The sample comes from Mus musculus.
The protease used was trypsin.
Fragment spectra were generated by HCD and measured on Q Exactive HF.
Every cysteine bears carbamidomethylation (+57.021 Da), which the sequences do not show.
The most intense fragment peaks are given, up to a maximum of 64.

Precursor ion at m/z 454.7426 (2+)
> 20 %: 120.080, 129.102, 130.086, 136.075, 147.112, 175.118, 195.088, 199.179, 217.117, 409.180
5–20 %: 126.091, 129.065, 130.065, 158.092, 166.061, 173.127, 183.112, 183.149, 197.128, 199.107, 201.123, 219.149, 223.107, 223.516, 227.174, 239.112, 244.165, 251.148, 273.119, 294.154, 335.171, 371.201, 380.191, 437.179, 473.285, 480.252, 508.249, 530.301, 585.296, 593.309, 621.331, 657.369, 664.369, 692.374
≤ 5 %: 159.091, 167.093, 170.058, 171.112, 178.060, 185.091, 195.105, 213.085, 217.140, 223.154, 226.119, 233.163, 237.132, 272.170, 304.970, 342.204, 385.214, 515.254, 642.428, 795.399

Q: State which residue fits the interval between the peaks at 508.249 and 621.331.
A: Subtraction gives 113.082, which matches the residue mass of leucine or isoleucine (L/I) (113.084).

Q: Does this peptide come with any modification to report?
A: Modifications to report: none.

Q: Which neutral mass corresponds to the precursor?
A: 907.471 Da, calculated as (m/z − 1.00728) × 2.

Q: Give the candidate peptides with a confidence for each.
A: GHVDVLAPT
Conf.: very high, 99%

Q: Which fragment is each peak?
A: 217.12 [y2 +PT]; 195.09 [b2 +GH]; 294.15 [b3 +V]; 409.18 [b4 +D]; 508.25 [b5 +V]; 621.33 [b6 +L]; 692.37 [b7 +A]; 199.11 [y2-H2O]; 167.09 [a2]; 480.25 [a5]

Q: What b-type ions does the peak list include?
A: b2, b3, b4, b5, b6 and b7.

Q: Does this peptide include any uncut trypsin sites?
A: Missed cleavages: none.

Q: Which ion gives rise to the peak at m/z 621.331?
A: The identity of the m/z 621.331 peak is b6: the first 6 residues (GHVDVL), charge 1+.

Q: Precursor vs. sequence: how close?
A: With a calculated m/z of 454.7454, the error comes to -6.2 ppm.